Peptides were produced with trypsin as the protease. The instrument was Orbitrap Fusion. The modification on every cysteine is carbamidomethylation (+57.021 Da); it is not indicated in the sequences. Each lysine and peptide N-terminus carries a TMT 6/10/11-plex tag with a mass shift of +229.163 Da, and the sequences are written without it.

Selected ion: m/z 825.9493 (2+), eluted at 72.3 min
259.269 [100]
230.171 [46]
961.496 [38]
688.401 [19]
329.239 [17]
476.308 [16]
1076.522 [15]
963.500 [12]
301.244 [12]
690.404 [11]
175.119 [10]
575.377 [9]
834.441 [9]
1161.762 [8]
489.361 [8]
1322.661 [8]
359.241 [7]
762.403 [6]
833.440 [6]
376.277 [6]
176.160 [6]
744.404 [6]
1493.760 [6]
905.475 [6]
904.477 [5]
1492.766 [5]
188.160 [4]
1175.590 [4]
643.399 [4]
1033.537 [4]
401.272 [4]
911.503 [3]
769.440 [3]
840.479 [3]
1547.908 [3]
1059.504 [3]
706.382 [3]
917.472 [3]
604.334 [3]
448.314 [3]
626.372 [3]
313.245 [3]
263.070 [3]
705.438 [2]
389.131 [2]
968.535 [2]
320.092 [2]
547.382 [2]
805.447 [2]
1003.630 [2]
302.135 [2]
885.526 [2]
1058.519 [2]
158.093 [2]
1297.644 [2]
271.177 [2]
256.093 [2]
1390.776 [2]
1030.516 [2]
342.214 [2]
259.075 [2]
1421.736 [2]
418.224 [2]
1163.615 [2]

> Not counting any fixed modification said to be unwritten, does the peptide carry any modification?
Yes, the following: deamidation on N4.

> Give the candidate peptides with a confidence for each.
- VFVN[+0.9840]GTDVTEAIR [99%]

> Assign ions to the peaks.
175.119 is y1 | 359.241 is y3 | 688.401 is y6 | 904.477 is y8 | 961.496 is y9 | 1076.522 is y10 | 1175.590 is y11 | 1322.661 is y12 | 329.239 is b1 | 476.308 is b2 | 575.377 is b3 | 690.404 is b4 | 963.500 is b7 | 1163.615 is b9 | 158.093 is y1-NH3 | 271.177 is y2-NH3 | 342.214 is y3-NH3 | 1058.519 is y10-H2O | 1059.504 is y10-NH3 | 301.244 is a1 | 448.314 is a2 | 547.382 is a3 | 302.135 is int. TEA | 389.131 is int. N[+0.9840]GTD | 230.171 is tag ion | 905.475 is y8 13C

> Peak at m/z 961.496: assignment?
m/z 961.496, ion y9, the last 9 residues (GTDVTEAIR), charge 1+.

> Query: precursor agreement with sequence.
Compared with the calculated m/z (825.9486), the error amounts to +0.8 ppm.